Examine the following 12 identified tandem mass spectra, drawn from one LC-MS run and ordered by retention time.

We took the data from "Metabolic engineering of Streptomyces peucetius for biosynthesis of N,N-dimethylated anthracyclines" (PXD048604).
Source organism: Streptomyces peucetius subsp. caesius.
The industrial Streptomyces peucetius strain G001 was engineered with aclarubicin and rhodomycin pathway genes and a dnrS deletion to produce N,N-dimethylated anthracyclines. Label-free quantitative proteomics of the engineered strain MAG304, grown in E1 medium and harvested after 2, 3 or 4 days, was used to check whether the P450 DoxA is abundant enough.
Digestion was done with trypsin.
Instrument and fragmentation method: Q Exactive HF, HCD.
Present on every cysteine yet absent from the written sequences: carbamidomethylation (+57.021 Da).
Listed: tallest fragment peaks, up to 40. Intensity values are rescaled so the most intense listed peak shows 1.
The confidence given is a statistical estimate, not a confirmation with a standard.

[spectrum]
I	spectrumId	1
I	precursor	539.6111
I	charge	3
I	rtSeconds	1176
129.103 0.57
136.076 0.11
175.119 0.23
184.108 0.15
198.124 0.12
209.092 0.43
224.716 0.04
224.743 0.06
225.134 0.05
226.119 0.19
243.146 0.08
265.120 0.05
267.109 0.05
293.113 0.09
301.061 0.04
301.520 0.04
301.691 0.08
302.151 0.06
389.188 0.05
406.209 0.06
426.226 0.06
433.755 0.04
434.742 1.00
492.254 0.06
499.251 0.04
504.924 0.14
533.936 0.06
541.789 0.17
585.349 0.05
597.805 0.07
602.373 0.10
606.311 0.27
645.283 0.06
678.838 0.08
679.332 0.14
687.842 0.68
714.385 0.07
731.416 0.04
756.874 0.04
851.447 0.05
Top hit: NKYEVDHETGRIR
Match confidence: near certain
Other possibilities: -
Molecular formula: C68H109N23O23; Cleavages seen: 8 of 12
Labelled peaks: 434.742: y(7)++ | 687.842: y(11)++ | 606.311: y(10)++ | 175.119: y(1) | 226.119: b(2)-NH3 | 541.789: y(9)++ | 679.332: y(11)-NH3++ | 136.076: imm. Y | 602.373: y(5) | 293.113: int. YE | 243.146: b(2) | 301.691: y(5)++ | 678.838: y(11)-H2O++ | 714.385: y(6)-NH3 | 533.936: p-NH3+++ | 492.254: y(8)++ | 406.209: b(3) | 426.226: y(7)-NH3++ | 267.109: int. HE | 265.120: int. YE-CO | 585.349: y(5)-NH3 | 225.134: b(2)-H2O | 851.447: y(7)-NH3 | 731.416: y(6)

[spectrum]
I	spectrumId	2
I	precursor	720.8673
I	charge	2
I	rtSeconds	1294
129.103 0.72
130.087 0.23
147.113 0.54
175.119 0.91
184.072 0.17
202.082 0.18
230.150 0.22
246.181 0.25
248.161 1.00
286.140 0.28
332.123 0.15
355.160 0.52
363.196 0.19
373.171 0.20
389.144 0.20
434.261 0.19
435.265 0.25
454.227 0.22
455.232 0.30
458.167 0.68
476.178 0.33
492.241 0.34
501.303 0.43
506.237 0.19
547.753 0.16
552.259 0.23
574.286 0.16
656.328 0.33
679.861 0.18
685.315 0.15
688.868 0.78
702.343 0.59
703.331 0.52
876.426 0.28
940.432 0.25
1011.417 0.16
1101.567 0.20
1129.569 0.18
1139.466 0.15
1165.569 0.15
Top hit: EM(ox)AHRGELPGVTK
Match confidence: very likely
Other possibilities: -
Molecular formula: C60H101N19O20S; Cleavages seen: 4 of 12
Labelled peaks: 248.161: y(2) | 688.868: p-CH4SO++ | 129.103: y(1)-H2O | 147.113: y(1) | 501.303: y(5) | 940.432: b(8) | 130.087: y(1)-NH3 | 230.150: y(2)-H2O | 1129.569: b(11)-CH4SO | 547.753: b(10)++

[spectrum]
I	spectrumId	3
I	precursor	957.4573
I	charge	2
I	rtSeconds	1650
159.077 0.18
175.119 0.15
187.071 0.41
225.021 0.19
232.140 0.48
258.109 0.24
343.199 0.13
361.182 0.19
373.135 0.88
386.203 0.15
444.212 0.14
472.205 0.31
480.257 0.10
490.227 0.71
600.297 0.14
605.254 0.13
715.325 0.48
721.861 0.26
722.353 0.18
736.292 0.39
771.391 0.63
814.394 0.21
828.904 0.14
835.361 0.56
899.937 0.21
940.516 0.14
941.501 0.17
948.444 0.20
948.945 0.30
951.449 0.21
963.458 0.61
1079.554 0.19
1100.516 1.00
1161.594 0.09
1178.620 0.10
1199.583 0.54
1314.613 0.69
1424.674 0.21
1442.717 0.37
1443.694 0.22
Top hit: DAADVKDVHKVMDEEGR
Match confidence: near certain
Other possibilities: -
Molecular formula: C78H128N24O30S; Cleavages seen: 16 of 16
Labelled peaks: 1100.516: y(9) | 373.135: b(4) | 490.227: y(4) | 1314.613: y(11) | 771.391: y(13)++ | 963.458: y(8) | 835.361: y(7) | 1199.583: y(10) | 232.140: y(2) | 715.325: b(7) | 187.071: b(2) | 736.292: y(6) | 1442.717: y(12) | 472.205: b(5) | 948.945: p-NH3++ | 721.861: y(12)++ | 258.109: b(3) | 1424.674: b(13) | 899.937: y(16)++ | 951.449: b(9) | 814.394: b(8) | 948.444: p-H2O++ | 361.182: y(3) | 1079.554: b(10) | 159.077: a(2) | 175.119: y(1) | 600.297: b(6) | 444.212: a(5) | 828.904: y(14)++ | 605.254: y(5) | 343.199: int. DVK | 480.257: int. KDVH | 1178.620: b(11) | 1161.594: b(11)-NH3

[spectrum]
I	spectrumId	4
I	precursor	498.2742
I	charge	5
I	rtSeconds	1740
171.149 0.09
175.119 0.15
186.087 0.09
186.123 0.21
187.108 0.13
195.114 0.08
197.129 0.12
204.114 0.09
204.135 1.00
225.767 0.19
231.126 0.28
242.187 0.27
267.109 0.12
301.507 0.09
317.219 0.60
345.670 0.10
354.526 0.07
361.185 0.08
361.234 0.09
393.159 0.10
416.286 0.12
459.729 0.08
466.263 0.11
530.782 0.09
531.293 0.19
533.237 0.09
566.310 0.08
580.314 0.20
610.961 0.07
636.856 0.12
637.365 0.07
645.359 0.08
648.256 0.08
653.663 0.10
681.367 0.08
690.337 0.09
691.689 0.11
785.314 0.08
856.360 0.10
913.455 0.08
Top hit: LKHSGASLHEVIKQGQENDVIGK
Match confidence: very likely
Other possibilities: -
Molecular formula: C107H179N33O35; Cleavages seen: 10 of 22
Labelled peaks: 204.135: y(2) | 317.219: y(3) | 242.187: b(2) | 186.123: y(2)-H2O | 580.314: b(11)++ | 187.108: y(2)-NH3 | 636.856: b(12)++ | 416.286: y(4) | 267.109: int. HE | 466.263: b(9)++ | 361.234: b(3)-H2O | 186.087: int. QG | 530.782: b(10)++ | 645.359: y(6) | 681.367: b(7)

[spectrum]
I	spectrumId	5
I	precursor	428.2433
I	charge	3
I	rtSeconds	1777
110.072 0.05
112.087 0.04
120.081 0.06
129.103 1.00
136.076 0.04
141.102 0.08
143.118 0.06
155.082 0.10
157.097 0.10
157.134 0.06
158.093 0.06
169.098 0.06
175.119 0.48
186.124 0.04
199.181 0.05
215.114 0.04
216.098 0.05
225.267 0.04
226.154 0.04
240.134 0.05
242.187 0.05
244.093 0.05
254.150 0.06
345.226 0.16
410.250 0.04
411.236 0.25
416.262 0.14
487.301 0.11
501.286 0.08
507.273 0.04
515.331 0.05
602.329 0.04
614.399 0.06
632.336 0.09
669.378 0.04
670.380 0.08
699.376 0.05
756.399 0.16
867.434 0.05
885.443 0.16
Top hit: GVLKEGPDAAGLR
Match confidence: near certain
Other possibilities: -
Molecular formula: C55H95N17O18; Cleavages seen: 10 of 12
Labelled peaks: 129.103: a(2) | 175.119: y(1) | 756.399: y(8) | 345.226: y(3) | 885.443: y(9) | 416.262: y(4) | 487.301: y(5) | 155.082: int. GP | 157.097: b(2) | 158.093: y(1)-NH3 | 867.434: y(9)-H2O | 242.187: a(3) | 699.376: y(7) | 112.087: imm. R-NH3 | 507.273: y(10)++ | 602.329: y(6)

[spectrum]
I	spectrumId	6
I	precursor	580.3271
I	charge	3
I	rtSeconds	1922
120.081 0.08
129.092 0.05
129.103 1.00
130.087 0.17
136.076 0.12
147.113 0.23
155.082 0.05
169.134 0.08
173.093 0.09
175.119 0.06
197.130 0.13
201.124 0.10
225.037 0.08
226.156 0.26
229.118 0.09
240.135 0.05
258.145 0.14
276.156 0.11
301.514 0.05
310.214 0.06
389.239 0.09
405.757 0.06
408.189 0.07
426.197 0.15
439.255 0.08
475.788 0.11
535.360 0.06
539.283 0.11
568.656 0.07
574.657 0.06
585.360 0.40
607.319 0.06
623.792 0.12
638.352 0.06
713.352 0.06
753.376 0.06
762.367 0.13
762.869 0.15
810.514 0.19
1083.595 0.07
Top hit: EAKDLVDGTPKPVLEK
Match confidence: very likely
Other possibilities: -
Molecular formula: C77H131N19O26; Cleavages seen: 6 of 15
Labelled peaks: 129.103: y(1)-H2O | 585.360: y(5) | 226.156: int. PK | 147.113: y(1) | 810.514: y(7) | 130.087: y(1)-NH3 | 426.197: b(4)-H2O | 258.145: y(2)-H2O | 197.130: int. PV | 475.788: y(9)-H2O++ | 539.283: b(5)-H2O | 276.156: y(2) | 201.124: int. DL-CO | 173.093: a(2) | 389.239: y(3) | 229.118: int. DL | 439.255: int. PVLE | 169.134: int. PV-CO | 1083.595: y(10) | 310.214: int. PVL | 405.757: y(7)++ | 753.376: b(7)-H2O | 535.360: int. PKPVL | 574.657: p-NH3+++ | 638.352: b(6)-H2O

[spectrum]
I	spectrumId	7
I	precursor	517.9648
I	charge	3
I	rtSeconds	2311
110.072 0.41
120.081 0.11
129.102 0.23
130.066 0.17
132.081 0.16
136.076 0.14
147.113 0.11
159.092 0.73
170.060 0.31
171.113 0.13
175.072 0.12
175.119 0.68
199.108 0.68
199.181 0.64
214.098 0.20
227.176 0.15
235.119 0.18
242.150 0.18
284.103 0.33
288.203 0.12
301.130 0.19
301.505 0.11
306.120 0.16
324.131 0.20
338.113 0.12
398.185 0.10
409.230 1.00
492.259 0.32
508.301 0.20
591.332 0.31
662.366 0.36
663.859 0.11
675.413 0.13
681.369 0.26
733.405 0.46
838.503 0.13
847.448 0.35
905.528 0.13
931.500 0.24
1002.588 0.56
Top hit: LLADHPGLNIVPHR
Match confidence: near certain
Other possibilities: -
Molecular formula: C70H114N22O18; Cleavages seen: 7 of 13
Labelled peaks: 409.230: y(3) | 175.119: y(1) | 199.181: a(2) | 1002.588: y(9) | 110.072: imm. H | 931.500: b(9) | 508.301: y(4) | 324.131: int. ADH | 227.176: b(2) | 905.528: y(8)
Further peaks fit a co-eluting peptide: WNAAVMVSR (2+, m/z 517.27): 301.130: b(2) | 492.259: y(4) | 591.332: y(5) | 662.366: y(6) | 733.405: y(7) | 847.448: y(8)

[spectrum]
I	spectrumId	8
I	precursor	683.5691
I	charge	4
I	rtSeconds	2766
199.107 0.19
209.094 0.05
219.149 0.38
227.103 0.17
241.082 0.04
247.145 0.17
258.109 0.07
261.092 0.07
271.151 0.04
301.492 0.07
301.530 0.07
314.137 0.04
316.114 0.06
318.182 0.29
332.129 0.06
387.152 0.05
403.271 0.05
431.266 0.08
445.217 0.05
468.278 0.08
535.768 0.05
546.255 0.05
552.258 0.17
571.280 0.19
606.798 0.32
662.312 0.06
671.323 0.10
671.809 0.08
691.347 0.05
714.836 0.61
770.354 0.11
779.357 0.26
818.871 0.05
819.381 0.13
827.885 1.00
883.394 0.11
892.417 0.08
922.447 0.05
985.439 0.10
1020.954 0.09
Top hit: FVALMEAGEEPESEAAMAAAEEHRR
Match confidence: near certain
Other possibilities: -
Molecular formula: C114H179N33O41S2; Cleavages seen: 13 of 24
Labelled peaks: 827.885: y(15)++ | 714.836: y(13)++ | 219.149: a(2) | 606.798: y(11)++ | 318.182: b(3) | 779.357: y(14)++ | 571.280: y(10)++ | 199.107: int. EP-CO | 227.103: int. EP | 247.145: b(2) | 552.258: y(15)+++ | 819.381: y(15)-NH3++ | 883.394: y(16)-H2O++ | 770.354: y(14)-H2O++ | 671.323: y(12)++ | 985.439: y(18)++ | 1020.954: y(19)++ | 431.266: b(4) | 468.278: y(3) | 261.092: int. ME | 258.109: int. EAG | 316.114: int. GEE | 662.312: y(12)-H2O++ | 332.129: int. MEA | 209.094: int. EP-H2O | 403.271: a(4) | 387.152: int. EAGE | 535.768: y(9)++ | 818.871: y(15)-H2O++ | 922.447: y(8)-NH3 | 691.347: b(6) | 314.137: int. PES

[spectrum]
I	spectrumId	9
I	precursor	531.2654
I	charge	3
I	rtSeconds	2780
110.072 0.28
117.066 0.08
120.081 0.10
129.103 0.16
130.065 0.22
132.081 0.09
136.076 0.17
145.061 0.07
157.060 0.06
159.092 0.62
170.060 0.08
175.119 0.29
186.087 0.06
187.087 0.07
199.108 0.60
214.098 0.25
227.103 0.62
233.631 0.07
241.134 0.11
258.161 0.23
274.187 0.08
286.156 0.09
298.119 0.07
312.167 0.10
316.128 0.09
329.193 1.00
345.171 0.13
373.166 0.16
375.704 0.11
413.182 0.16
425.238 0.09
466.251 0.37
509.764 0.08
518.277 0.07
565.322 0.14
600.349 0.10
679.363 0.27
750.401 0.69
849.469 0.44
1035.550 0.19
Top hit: GSPEWWVANVHPGR
Match confidence: near certain
Other possibilities: -
Molecular formula: C73H102N22O19; Cleavages seen: 9 of 13
Labelled peaks: 329.193: y(3) | 750.401: y(7) | 227.103: int. PE | 159.092: imm. W | 199.108: int. PE-CO | 849.469: y(8) | 466.251: y(4) | 175.119: y(1) | 110.072: imm. H | 679.363: y(6) | 258.161: int. WV-CO | 1035.550: y(9) | 413.182: int. PEW | 373.166: int. WW | 565.322: y(5) | 345.171: int. WW-CO | 375.704: y(7)++ | 312.167: y(3)-NH3 | 316.128: int. EW | 425.238: y(8)++ | 286.156: int. WV | 509.764: y(9)-NH3++ | 117.066: a(2) | 233.631: y(4)++ | 518.277: y(9)++ | 145.061: b(2) | 298.119: int. EW-H2O | 186.087: int. AN

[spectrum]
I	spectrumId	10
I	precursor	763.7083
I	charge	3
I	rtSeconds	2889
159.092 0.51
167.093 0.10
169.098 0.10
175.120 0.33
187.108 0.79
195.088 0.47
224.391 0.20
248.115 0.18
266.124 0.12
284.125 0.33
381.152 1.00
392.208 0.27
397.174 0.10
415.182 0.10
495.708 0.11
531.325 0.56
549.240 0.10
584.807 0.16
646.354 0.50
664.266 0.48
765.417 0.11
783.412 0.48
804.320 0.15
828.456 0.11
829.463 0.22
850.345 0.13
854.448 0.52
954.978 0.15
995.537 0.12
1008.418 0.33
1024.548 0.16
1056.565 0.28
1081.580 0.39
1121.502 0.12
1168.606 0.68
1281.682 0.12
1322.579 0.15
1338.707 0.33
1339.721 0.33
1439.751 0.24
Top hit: HGADPADWTGLSGGLAHDTLAAR
Match confidence: near certain
Other possibilities: -
Molecular formula: C98H149N31O33; Cleavages seen: 17 of 22
Labelled peaks: 381.152: b(4) | 1168.606: y(12) | 531.325: y(5) | 854.448: y(8) | 159.092: imm. W | 646.354: y(6) | 783.412: y(7) | 664.266: b(7) | 195.088: b(2) | 1081.580: y(11) | 284.125: int. ADP | 1339.721: y(14) isotope | 1338.707: y(14) | 1008.418: b(10) | 175.120: y(1) | 392.208: y(7)++ | 1439.751: y(15) | 248.115: b(3)-H2O | 1024.548: y(10) | 584.807: y(12)++ | 1322.579: b(14) | 954.978: y(19)++ | 850.345: b(8) | 1121.502: b(11) | 1281.682: y(13) | 266.124: b(3) | 495.708: b(10)-H2O++ | 549.240: b(6) | 167.093: a(2) | 169.098: int. PA

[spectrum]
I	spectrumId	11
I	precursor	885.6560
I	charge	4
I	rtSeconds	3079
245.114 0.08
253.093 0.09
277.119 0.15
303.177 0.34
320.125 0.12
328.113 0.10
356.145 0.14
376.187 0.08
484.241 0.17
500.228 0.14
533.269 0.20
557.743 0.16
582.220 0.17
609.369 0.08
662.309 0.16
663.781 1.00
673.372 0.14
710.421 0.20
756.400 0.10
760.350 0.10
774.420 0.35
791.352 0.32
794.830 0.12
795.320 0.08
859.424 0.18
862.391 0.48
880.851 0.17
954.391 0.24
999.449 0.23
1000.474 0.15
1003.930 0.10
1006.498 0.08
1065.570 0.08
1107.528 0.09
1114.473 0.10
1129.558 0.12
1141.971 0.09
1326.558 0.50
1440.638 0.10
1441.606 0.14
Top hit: KM(ox)GINLTPEEKFEVFGDFDPDDHAEETEQR
Match confidence: near certain
Other possibilities: -
Molecular formula: C153H227N39O56S; Cleavages seen: 16 of 29
Labelled peaks: 663.781: y(11)++ | 1326.558: y(11) | 862.391: y(7) | 774.420: b(7) | 303.177: y(2) | 791.352: y(6) | 954.391: y(16)++ | 999.449: y(8) | 710.421: b(7)-CH4SO | 533.269: y(4) | 880.851: y(15)++ | 484.241: int. PEEK | 662.309: y(5) | 557.743: y(9)++ | 277.119: int. FE | 673.372: b(6) | 500.228: y(8)++ | 356.145: int. PEE | 1129.558: b(10) | 794.830: y(13)++ | 320.125: int. FGD | 760.350: int. PEEKFE | 1003.930: y(17)++ | 1114.473: y(9) | 756.400: b(7)-H2O | 328.113: int. DPD | 1107.528: b(19)++ | 1141.971: y(19)++ | 253.093: int. DH | 376.187: int. FEV | 609.369: b(6)-CH4SO

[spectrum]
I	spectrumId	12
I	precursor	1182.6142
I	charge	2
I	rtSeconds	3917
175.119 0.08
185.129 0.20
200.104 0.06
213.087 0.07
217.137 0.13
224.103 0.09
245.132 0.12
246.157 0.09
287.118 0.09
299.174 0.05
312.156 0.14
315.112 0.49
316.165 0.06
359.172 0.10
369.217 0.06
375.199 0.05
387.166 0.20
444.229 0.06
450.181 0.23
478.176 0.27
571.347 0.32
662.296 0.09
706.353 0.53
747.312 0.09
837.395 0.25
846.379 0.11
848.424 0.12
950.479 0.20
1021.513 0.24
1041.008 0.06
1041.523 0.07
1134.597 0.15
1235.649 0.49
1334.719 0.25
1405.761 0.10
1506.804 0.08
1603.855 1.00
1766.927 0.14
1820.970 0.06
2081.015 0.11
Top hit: IAVPGCYPTAVTLALMPAYEAR
Match confidence: near certain
Other possibilities: -
Molecular formula: C107H170N26O30S2; Cleavages seen: 16 of 21
Labelled peaks: 1603.855: y(15) | 706.353: y(6) | 315.112: int. PGC | 1235.649: y(11) | 478.176: int. PGCY | 837.395: y(7) | 1334.719: y(12) | 1021.513: y(9) | 185.129: b(2) | 950.479: y(8) | 1134.597: y(10) | 1766.927: y(16) | 217.137: int. LM-CO | 245.132: int. LM | 2081.015: y(19) | 1405.761: y(13) | 246.157: y(2) | 175.119: y(1) | 1506.804: y(14) | 369.217: int. PTAV | 1041.008: y(19)++ | 375.199: y(3)